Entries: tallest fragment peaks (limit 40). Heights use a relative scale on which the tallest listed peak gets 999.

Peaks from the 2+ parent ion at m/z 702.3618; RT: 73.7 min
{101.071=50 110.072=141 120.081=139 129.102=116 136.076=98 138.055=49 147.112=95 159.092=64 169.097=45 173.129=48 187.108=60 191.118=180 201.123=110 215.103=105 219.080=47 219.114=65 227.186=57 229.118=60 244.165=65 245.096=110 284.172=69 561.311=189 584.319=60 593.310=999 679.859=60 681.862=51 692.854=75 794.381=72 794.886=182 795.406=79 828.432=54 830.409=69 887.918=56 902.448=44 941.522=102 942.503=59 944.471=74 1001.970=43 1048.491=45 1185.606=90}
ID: AFPM(ox)LC(cam)SLALHK, 90%
Modified residues: oxidation on M4 and carbamidomethylation on C6
Species: Homo sapiens
Precursor neutral mass: 1402.709 Da
Order not shown by the fragments: A1-F2, P3-M4, C6-L10
Fragment annotation: {"110.072": "Imm-H", "120.081": "Imm-F", "129.102": "y1-H2O", "147.112": "y1", "173.129": "internal SL-CO", "191.118": "a2", "201.123": "internal SL", "219.114": "b2", "245.096": "internal PM(ox)", "284.172": "y2", "561.311": "y10-CH4SO++", "593.310": "y10++", "828.432": "y7", "941.522": "y8", "1185.606": "y10"}

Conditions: In terms of species, the sample is from Homo sapiens. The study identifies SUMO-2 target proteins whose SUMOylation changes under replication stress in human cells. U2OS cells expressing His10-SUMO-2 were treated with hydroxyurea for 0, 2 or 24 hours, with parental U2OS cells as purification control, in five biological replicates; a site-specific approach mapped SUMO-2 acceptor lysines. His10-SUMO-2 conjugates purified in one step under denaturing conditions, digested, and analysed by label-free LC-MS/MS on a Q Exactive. Sample conditions: strain: U2OS; treatment: hydroxyurea; time: 24 h; extract: His10-SUMO-2 conjugate purification (denaturing). Digestion protease: trypsin. Note that fragmentation was by HCD.